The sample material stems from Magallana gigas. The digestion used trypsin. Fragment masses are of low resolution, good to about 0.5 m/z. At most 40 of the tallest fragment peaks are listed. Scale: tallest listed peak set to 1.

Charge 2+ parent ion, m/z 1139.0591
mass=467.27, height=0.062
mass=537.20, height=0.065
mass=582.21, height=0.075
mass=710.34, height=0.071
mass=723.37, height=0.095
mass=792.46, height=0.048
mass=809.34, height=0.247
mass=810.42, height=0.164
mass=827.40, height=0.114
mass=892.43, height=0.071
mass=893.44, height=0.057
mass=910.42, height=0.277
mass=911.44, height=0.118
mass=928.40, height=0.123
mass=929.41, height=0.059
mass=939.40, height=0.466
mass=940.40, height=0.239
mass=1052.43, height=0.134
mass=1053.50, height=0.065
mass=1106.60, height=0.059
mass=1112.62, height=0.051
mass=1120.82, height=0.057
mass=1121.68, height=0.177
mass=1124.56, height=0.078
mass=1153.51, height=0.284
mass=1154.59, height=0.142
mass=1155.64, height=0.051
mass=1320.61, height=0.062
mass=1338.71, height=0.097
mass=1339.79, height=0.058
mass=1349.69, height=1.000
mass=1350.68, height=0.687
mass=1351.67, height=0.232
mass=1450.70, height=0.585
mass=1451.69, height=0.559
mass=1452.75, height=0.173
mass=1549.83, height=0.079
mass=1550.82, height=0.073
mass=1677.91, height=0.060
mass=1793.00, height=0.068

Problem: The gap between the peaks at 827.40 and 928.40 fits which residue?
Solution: Observed difference: 101.00. Matching residue: threonine (T). Residue mass: 101.05.

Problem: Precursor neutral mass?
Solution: A neutral mass of 2276.104 Da follows from (m/z − 1.00728) × 2.

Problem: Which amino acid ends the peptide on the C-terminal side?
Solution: R = arginine.

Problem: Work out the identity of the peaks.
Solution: 537.20 is y4 | 723.37 is y5 | 939.40 is y7 | 1052.43 is y8 | 1153.51 is y9 | 1349.69 is y11 | 1450.70 is y12 | 1549.83 is y13 | 1677.91 is y14 | 1793.00 is y15 | 827.40 is b8 | 928.40 is b9 | 1124.56 is b11 | 1338.71 is b13 | 467.27 is b5-H2O | 582.21 is b6-H2O | 710.34 is b7-H2O | 809.34 is b8-H2O | 910.42 is b9-H2O | 1106.60 is b11-H2O | 1320.61 is b13-H2O | 929.41 is b9 M+1 | 940.40 is y7 M+1 | 1053.50 is y8 M+1 | 1154.59 is y9 M+1 | 1339.79 is b13 M+1 | 1350.68 is y11 M+1 | 1451.69 is y12 M+1 | 1550.82 is y13 M+1

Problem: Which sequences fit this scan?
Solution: EGQGLDQVTPVTISEWSQFR
Posterior probability: 0.99

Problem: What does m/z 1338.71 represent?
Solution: m/z 1338.71 is b13: the first 13 residues (EGQGLDQVTPVTI), charge 1+.

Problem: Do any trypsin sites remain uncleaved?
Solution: No missed sites.